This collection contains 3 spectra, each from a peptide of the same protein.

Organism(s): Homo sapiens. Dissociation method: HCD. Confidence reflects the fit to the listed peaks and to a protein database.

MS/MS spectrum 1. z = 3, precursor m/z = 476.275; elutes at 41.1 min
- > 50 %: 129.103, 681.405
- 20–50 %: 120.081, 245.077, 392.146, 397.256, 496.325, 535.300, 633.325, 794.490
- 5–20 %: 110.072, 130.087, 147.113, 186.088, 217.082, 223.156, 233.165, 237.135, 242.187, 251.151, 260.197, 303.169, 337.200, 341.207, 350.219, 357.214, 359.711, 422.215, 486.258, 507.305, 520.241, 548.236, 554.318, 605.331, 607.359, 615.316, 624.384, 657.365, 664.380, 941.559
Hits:
1. LKDEFLGQVHLK, confident
Labelled peaks:
  110.07 imm. H
  120.08 imm. F
  129.10 y1-H2O+
  130.09 y1-NH3+
  147.11 y1+
  186.09 int(GQ)
  217.08 int(DE-CO)
  223.16 int(HL-CO)
  237.14 int(VH)
  242.19 b2+
  245.08 int(DE)
  251.15 int(HL)
  260.20 y2+
  341.21 y6++
  350.22 int(VHL)
  357.21 b3+
  392.15 int(DEF)
  397.26 y3+
  422.22 int(GQVH)
  486.26 b4+
  496.33 y4+
  520.24 int(KDEF)
  605.33 a5+
  607.36 y5-NH3+
  615.32 b5-H2O+
  624.38 y5+
  633.33 b5+
  657.37 y11++
  664.38 y6-NH3+
  681.41 y6+
  794.49 y7+
  941.56 y8+

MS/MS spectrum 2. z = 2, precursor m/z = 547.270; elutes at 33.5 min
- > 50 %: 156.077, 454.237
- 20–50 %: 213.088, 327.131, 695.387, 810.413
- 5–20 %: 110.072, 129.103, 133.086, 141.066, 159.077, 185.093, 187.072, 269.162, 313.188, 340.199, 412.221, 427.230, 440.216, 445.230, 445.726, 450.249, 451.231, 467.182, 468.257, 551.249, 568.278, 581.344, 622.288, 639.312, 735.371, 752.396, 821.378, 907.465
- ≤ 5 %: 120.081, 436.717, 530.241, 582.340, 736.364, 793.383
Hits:
1. ADPDNLQALH, confident
Labelled peaks:
  110.07 imm. H
  156.08 y1+
  159.08 a2+
  185.09 int(DP-CO)
  187.07 b2+
  213.09 int(DP)
  269.16 y2+
  313.19 int(LQA)
  327.13 int(PDN)
  340.20 y3+
  427.23 int(NLQA)
  440.22 int(PDNL)
  445.23 y8-H2O++
  445.73 y8-NH3++
  450.25 y4-H2O+
  451.23 y4-NH3+
  454.24 y8++
  468.26 y4+
  568.28 int(PDNLQ)
  581.34 y5+
  639.31 int(PDNLQA)
  695.39 y6+
  793.38 y7-NH3+
  810.41 y7+
  907.47 y8+

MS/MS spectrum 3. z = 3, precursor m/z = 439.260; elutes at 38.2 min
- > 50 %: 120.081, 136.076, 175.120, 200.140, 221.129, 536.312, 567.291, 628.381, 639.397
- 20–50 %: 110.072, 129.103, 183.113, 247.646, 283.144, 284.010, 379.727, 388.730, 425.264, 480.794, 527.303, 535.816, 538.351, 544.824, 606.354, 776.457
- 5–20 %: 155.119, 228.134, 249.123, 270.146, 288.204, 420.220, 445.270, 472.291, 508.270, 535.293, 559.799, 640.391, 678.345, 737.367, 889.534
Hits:
1. NLQALHTLHLR, confident
Labelled peaks:
  110.07 imm. H
  175.12 y1+
  200.14 a2+
  228.13 b2+
  288.20 y2+
  379.73 y6-H2O++
  388.73 y6++
  425.26 y3+
  445.27 y7++
  480.79 y8++
  535.82 y9-H2O++
  536.31 y9-NH3++
  538.35 y4+
  544.82 y9++
  639.40 y5+
  776.46 y6+
  889.53 y7+

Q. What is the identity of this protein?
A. Calpain-5 (CAPN5, O15484).

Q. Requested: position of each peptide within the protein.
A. LKDEFLGQVHLK (587-598), ADPDNLQALH (599-608), NLQALHTLHLR (603-613).

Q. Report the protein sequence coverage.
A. Coverage 4% (27/640 residues).